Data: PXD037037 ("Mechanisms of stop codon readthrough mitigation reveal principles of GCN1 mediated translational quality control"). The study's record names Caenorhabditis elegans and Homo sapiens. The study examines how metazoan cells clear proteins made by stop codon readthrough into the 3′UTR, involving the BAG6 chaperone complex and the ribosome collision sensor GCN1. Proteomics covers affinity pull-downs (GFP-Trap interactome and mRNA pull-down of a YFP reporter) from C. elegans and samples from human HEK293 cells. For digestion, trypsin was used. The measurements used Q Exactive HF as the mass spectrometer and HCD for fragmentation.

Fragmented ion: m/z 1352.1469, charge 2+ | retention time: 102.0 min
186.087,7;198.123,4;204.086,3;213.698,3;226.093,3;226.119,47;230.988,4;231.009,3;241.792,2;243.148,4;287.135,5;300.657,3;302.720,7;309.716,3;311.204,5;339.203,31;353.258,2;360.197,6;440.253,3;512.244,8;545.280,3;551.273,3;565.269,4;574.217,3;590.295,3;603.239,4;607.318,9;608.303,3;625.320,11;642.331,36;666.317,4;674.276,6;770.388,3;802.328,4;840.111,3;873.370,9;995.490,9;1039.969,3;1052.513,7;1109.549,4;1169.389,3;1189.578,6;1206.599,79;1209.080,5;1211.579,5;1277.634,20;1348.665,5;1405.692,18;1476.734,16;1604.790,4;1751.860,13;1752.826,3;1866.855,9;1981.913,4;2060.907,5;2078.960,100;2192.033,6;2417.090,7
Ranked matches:
  NATPQIPDDFQAGAAPGGPQQPGQGQR | secure
Formula: C114H175N37O40 | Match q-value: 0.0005 | Protein match: ATPase family AAA domain-containing protein 3 (atad-3, Q20748) | Species: Caenorhabditis elegans | Order not shown by the fragments: N1-A2, P4-Q5, P19-Q20, G23-Q24, G25-R27
Fragment matches: [(186.087, "b2"), (198.123, "int(PQ-28)"), (226.119, "int(PQ)"), (287.135, "b3"), (339.203, "int(PQI)"), (360.197, "y3"), (512.244, "b5"), (545.280, "y5"), (565.269, "int(PGGPQQ)"), (603.239, "int(PDDFQ)"), (607.318, "b6-18"), (608.303, "b6-17"), (625.320, "b6"), (642.331, "y6"), (666.317, "y14-17^2"), (674.276, "int(PDDFQA)"), (770.388, "y7"), (995.490, "y9"), (1039.969, "y21^2"), (1052.513, "y10"), (1109.549, "y11"), (1189.578, "y12-17"), (1206.599, "y12"), (1209.080, "y24^2"), (1277.634, "y13"), (1348.665, "y14"), (1405.692, "y15"), (1476.734, "y16"), (1604.790, "y17"), (1751.860, "y18"), (1866.855, "y19"), (1981.913, "y20"), (2078.960, "y21"), (2192.033, "y22")]